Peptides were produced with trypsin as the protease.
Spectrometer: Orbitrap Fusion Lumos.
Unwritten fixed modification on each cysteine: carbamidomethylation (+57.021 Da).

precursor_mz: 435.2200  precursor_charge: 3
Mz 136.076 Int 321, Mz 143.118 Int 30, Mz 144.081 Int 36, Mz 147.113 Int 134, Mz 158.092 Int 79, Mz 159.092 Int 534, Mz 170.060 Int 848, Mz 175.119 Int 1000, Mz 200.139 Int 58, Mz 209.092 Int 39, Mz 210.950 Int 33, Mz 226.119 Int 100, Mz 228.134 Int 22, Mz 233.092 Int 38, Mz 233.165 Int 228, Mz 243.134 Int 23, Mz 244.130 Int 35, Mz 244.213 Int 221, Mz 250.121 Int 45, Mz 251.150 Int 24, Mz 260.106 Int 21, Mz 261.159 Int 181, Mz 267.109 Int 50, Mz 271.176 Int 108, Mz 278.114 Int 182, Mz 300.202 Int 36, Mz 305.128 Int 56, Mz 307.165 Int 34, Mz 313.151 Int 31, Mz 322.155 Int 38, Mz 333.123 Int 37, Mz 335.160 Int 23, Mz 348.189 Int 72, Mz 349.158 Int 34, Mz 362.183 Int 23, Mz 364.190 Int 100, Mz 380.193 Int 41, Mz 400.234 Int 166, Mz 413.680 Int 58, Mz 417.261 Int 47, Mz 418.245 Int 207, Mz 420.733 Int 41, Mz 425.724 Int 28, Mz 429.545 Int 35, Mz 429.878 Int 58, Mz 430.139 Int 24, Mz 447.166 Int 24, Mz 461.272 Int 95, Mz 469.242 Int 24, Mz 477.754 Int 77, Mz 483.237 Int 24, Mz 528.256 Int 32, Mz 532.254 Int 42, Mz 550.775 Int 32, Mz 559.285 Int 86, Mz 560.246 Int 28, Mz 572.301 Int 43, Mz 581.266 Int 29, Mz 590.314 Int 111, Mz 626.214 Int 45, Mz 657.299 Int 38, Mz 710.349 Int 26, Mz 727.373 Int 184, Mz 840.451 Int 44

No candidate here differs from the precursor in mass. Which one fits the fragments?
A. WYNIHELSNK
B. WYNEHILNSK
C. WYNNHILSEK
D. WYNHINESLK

Choice A (WYNIHELSNK). Matches among the b and y ions: 10 for A, 7 for B, 5 for C and 6 for D.

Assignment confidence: 0.99
What each peak is: 136.08 -> Imm-Y, 147.11 -> y1, 159.09 -> Imm-W, 244.13 -> y2-NH3, 322.16 -> a2, 348.19 -> y3, 349.16 -> b5-NH3++, 362.18 -> IHE-H2O internal, 364.19 -> y6++, 380.19 -> IHE internal, 413.68 -> b6-NH3++, 420.73 -> y7++, 429.55 -> p-NH3+++, 447.17 -> b3-NH3, 461.27 -> y4, 469.24 -> y8-NH3++, 477.75 -> y8++, 528.26 -> YNIH internal, 550.78 -> y9-NH3++, 559.29 -> y9++, 560.25 -> b4-NH3, 572.30 -> y5-H2O, 590.31 -> y5, 710.35 -> y6-NH3, 727.37 -> y6, 840.45 -> y7